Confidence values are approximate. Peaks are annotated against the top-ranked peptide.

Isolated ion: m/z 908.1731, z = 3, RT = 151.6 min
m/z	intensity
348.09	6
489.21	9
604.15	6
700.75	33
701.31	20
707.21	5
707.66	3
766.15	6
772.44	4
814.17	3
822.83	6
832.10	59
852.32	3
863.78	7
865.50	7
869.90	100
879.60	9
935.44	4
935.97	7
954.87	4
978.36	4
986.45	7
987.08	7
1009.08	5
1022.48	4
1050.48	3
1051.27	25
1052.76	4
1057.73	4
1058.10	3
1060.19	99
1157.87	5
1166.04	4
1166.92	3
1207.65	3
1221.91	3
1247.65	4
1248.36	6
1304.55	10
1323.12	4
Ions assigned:
| m/z | ion |
|---|---|
| 852.32 | y7 |
| 1022.48 | b4 |
| 700.75 | b7++ +NTY |
| 935.97 | b11++ |
| 1060.19 | b13++ +TF |
| 1247.65 | b16++ +PDY |
| 1304.55 | b17++ +L |
| 489.21 | y4-H2O |
| 1207.65 | y10-H2O |
| 1051.27 | b13-H2O++ |
| 879.60 | b10++ or a3 |
Best hit: [TMTpro]-K[TMTpro]LGDNTYPFLLTFPDYLP - 0.99
Formula: C119[13C]14H198N22[15N]4O34
Calculated monoisotopic mass: 2721.4915 Da
Mass error: +2.2 ppm
Bond coverage: 6 of 17
From protein: S-arrestin (Sag, P20443)
Position in protein: 111-128
Observed mass: 2721.497 Da
Cleavage: one end was not made by the enzyme
Residues the ladder does not order: K1-D4, N5-Y7, P8-L11, T12-F13, P14-Y16

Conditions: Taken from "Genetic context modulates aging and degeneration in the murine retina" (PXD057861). The analysed material came from Mus musculus. The proteins had been digested by trypsin. Instrument: Orbitrap Eclipse; fragmentation: CID. Fragment m/z values are accurate only to about 0.5.